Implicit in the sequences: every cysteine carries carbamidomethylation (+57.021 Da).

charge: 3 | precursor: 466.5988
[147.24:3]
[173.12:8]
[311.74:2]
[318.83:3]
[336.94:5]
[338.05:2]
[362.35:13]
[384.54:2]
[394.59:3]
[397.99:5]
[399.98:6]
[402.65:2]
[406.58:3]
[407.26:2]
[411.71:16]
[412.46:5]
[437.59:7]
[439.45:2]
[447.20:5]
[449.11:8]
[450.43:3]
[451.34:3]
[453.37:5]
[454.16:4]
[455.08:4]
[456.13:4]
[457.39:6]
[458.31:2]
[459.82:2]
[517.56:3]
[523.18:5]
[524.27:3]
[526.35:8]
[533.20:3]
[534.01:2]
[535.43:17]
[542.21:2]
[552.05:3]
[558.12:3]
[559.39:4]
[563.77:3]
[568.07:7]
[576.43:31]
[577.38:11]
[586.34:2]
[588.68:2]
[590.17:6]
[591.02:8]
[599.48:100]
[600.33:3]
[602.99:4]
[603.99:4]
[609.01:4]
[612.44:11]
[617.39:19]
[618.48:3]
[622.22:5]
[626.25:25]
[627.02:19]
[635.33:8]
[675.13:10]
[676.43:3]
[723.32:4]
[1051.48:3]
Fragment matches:
147.24  y1
447.20  y4
576.43  y5
675.13  y6
535.43  y9^2
599.48  y10^2
457.39  b4
586.34  b5
723.32  b6
362.35  b6^2
411.71  b7^2
626.25  b11^2
526.35  y9-18^2
617.39  b11-18^2
173.12  a2
458.31  b4 13C
577.38  y5 13C
Proposed peptide: SLKKEHVENSVK, confident, 99%
PTMs: none
Precursor error: +5.1 ppm
Explained intensity: 58%
Backbone bonds with an ion: 8 of 11
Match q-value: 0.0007
From protein: DUF4097 and DUF4098 domain-containing protein YvlB (C8U37_106140, A0A2T5IMF2)
Protein positions: 162-173
Precursor neutral mass: 1396.775 Da
Order not fixed by the main ion series: S1-L2, N9-V11

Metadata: The sample is from Trichococcus patagoniensis. The sample: strain: DSM 18806T; material: cells; treatment: growth at 0 °C; extract: French press lysate, in-gel tryptic digest; fraction: gel slice b. Proteins were cut into peptides with trypsin. Peptides were fragmented with CID and the spectra were recorded on LTQ Orbitrap. Expect fragment mass errors of up to 0.5 m/z.